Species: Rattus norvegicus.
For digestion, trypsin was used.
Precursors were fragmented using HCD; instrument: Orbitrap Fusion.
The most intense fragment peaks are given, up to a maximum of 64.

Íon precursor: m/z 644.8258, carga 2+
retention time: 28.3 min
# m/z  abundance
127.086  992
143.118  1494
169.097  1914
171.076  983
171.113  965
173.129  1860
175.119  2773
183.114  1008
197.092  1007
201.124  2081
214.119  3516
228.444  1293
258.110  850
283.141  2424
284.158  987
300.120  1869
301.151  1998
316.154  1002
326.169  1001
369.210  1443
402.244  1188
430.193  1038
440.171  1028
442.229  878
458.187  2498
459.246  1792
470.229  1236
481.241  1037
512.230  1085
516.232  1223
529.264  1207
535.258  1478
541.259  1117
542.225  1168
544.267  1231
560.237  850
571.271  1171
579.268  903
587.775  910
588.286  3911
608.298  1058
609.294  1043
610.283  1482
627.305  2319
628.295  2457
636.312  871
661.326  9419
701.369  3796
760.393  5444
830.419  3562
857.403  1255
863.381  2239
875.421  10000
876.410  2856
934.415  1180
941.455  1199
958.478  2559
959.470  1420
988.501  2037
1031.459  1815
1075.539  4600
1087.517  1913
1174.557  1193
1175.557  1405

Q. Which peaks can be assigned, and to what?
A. 175.119 y1 +R | 402.244 y3 +NI | 661.326 y6 +GSD | 760.393 y7 +V | 875.421 y8 +D | 988.501 y9 +L | 1075.539 y10 +S | 214.119 b2 +VN | 301.151 b3 +S | 529.264 b5 +LD | 857.403 y8-18 | 197.092 b2-17 | 283.141 b3-18 | 512.230 b5-17 | 636.312 precursor-17^2 | 430.193 internal-NSLD

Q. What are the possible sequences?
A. VNSLDVGSDNIR [0.99]

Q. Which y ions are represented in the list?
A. y1, y3, y6, y7, y8, y9 and y10.